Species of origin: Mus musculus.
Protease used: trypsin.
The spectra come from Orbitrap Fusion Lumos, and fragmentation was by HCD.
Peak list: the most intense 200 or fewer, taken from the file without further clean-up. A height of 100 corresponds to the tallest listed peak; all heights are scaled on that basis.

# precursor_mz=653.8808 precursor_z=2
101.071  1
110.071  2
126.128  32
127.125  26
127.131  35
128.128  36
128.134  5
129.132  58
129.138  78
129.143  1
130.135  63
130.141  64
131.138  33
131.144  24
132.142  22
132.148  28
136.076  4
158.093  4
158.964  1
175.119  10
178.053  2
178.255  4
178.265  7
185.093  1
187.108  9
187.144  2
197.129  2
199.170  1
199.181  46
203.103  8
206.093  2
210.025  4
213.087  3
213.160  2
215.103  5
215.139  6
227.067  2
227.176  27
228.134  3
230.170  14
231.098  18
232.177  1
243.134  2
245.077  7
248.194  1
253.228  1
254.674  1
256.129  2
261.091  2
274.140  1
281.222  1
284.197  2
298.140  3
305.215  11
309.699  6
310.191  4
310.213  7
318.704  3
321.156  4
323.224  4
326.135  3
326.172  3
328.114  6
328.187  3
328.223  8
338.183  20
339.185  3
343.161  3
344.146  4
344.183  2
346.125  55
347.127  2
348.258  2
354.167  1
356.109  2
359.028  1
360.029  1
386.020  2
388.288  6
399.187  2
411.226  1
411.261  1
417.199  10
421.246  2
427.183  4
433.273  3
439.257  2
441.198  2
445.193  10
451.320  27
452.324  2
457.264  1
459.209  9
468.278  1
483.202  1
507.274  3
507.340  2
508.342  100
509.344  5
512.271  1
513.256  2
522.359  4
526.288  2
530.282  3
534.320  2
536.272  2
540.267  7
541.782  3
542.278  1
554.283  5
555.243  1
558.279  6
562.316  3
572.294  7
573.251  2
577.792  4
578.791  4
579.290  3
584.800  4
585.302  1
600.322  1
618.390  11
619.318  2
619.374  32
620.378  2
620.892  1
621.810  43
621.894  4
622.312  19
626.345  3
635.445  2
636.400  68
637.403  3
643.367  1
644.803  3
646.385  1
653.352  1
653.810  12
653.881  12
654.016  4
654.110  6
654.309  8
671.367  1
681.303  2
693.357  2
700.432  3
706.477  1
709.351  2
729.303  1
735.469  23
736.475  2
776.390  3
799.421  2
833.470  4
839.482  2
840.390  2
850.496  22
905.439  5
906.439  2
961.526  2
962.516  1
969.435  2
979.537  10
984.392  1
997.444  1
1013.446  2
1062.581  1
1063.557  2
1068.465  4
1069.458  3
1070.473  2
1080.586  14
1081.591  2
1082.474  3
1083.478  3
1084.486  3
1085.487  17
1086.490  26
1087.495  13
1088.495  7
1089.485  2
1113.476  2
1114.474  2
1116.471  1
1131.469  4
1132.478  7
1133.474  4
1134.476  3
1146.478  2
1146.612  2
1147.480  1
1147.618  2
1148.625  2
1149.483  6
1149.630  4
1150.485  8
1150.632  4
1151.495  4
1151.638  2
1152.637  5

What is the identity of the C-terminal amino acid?
K, lysine.

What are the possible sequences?
1. LITEDVQGK[TMTpro], probability 0.99

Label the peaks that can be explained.
101.071: immonium Q, 126.128: reporter, 127.125: reporter, 127.131: reporter, 128.128: reporter, 128.134: reporter, 129.132: reporter, 129.138: reporter, 129.143: reporter, 130.135: reporter, 130.141: reporter, 131.138: reporter, 131.144: reporter, 132.142: reporter, 132.148: reporter, 187.108: internal-DV-CO, 187.144: internal-IT-CO, 197.129: internal-IT-H2O, 199.181: a(2), 203.103: internal-TE-CO, 213.087: internal-TE-H2O, 215.103: internal-DV, 215.139: internal-IT, 227.067: internal-ED-H2O, 227.176: b(2), 228.134: internal-VQ, 231.098: internal-TE, 245.077: internal-ED, 305.215: intact tag, 310.213: b(3)-H2O, 326.135: internal-EDV-H2O, 326.172: internal-ITE-H2O, 328.114: internal-TED-H2O, 328.223: b(3), 343.161: internal-DVQ, 344.146: internal-EDV, 344.183: internal-ITE, 346.125: internal-TED, 347.127: internal-TED isotope, 439.257: b(4)-H2O, 445.193: internal-TEDV, 451.320: y(1), 452.324: y(1) isotope, 457.264: b(4), 459.209: internal-ITED, 508.342: y(2), 509.344: y(2) isotope, 554.283: b(5)-H2O, 572.294: b(5), 618.390: y(3)-H2O, 619.374: y(3)-NH3, 620.378: y(3)-NH3 isotope, 636.400: y(3), 637.403: y(3) isotope, 643.367: a(6), 653.881: prec^2+, 671.367: b(6), 735.469: y(4), 736.475: y(4) isotope, 799.421: b(7), 833.470: y(5)-NH3, 850.496: y(5), 961.526: y(6)-H2O, 962.516: y(6)-NH3, 979.537: y(6), 1062.581: y(7)-H2O, 1063.557: y(7)-NH3, 1080.586: y(7), 1081.591: y(7) isotope

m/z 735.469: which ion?
The m/z 735.469 peak is y(4), meaning the last 4 residues (VQGK), charge 1+.